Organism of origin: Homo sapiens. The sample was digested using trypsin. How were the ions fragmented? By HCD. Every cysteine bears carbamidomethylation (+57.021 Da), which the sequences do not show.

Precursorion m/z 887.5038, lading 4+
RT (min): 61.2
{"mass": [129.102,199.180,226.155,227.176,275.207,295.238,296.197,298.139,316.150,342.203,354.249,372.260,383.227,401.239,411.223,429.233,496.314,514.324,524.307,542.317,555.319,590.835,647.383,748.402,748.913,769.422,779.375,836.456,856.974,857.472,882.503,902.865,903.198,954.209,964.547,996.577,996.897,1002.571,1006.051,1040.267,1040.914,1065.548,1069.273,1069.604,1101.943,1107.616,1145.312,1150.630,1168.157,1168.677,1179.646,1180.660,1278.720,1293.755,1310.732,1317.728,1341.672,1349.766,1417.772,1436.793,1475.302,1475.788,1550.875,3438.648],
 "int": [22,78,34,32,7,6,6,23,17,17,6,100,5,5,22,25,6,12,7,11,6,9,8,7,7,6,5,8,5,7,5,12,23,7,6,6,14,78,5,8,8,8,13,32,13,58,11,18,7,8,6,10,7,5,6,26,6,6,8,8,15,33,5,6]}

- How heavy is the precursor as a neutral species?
  That works out to 3545.986 Da: (m/z − 1.00728) × 4.

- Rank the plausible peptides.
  {"LLDSLPSDTRLVLLNAIYLSAKWKTTFDPKK": 0.99}

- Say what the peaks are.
  372.260 y3, 1002.571 y26+++, 199.180 a2, 1107.616 y29+++, 226.155 PK internal, 1069.604 y28+++ isotope, 227.176 b2, 429.233 b4, 903.198 y23+++ isotope, 298.139 LDS-H2O internal, 411.223 b4-H2O, 129.102 y1-H2O, 1150.630 y9, 342.203 b3, 316.150 LDS internal, 1069.273 y28+++, 514.324 a5, 902.865 y23+++, 1145.312 y30+++, 542.317 b5, 836.456 y7, 1436.793 y12, 1040.267 y27+++, 1168.677 y20++, 857.472 y14++ isotope, 524.307 b5-H2O, 1278.720 y10, 275.207 y2, 964.547 y8, 1310.732 b12, 354.249 y3-H2O, 1349.766 y11, 401.239 a4, 1006.051 y17++, 1550.875 y27-H2O++, 856.974 y14++

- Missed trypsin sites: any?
  4 left uncut: after R10, K22, K24 and K30.

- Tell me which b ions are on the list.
  b2, b3, b4, b5 and b12.